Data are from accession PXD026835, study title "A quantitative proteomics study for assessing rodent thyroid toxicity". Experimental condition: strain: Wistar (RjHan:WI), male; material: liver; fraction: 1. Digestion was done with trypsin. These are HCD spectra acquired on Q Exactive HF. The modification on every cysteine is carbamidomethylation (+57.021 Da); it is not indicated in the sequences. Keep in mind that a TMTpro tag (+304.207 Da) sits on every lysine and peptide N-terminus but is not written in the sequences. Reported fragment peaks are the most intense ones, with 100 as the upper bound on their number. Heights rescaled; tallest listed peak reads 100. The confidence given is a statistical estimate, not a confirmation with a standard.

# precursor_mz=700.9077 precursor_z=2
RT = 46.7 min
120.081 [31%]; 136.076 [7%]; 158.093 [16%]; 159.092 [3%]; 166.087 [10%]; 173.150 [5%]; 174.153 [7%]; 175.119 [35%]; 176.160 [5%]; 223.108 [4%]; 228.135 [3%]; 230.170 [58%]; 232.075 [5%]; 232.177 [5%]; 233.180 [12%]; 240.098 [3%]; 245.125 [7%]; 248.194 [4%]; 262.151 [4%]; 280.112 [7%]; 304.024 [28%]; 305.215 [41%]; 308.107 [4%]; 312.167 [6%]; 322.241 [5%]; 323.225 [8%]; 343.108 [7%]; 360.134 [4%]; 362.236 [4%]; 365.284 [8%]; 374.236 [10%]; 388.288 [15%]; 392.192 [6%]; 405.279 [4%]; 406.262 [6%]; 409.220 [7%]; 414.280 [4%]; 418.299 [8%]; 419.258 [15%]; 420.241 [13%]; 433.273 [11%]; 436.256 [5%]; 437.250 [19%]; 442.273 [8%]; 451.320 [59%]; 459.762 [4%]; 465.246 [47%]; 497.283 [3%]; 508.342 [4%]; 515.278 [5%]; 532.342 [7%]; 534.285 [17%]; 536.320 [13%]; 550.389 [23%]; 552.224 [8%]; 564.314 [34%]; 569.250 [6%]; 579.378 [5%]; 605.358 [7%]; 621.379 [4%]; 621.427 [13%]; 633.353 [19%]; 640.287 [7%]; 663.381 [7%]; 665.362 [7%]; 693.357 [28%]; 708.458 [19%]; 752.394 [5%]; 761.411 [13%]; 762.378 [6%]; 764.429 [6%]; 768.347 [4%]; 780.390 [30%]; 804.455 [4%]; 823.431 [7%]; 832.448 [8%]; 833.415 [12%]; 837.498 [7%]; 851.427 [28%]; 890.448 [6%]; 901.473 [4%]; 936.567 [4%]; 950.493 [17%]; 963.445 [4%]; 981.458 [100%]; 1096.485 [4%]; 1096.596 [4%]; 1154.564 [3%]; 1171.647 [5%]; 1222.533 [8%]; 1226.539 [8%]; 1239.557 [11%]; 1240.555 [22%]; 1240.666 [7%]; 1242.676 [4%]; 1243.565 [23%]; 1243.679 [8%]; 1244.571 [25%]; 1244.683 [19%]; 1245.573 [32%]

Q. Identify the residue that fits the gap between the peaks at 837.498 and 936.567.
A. The gap is 99.069, which matches valine (V), residue mass 99.068.

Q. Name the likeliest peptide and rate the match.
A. CVESAVK
Match confidence: confident, 99%

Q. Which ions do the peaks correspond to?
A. 451.320 y1, 465.246 b1, 305.215 whole tag, 564.314 b2, 780.390 b4, 851.427 b5, 693.357 b3, 550.389 y2, 437.250 a1, 708.458 y4, 950.493 b6, 419.258 y5²⁺, 621.427 y3, 536.320 a2, 833.415 b5-H2O, 823.431 a5, 837.498 y5, 665.362 a3, 762.378 b4-H2O, 752.394 a4, 936.567 y6
Further peaks fit a co-eluting peptide: DGGVQACFSR/2 at m/z 700.85, with 175.119 y1, 262.151 y2, 409.220 y3, 534.285 b3, 569.250 y4, 633.353 b4, 640.287 y5, 761.411 b5, 768.347 y6, 832.448 b6, 981.458 y9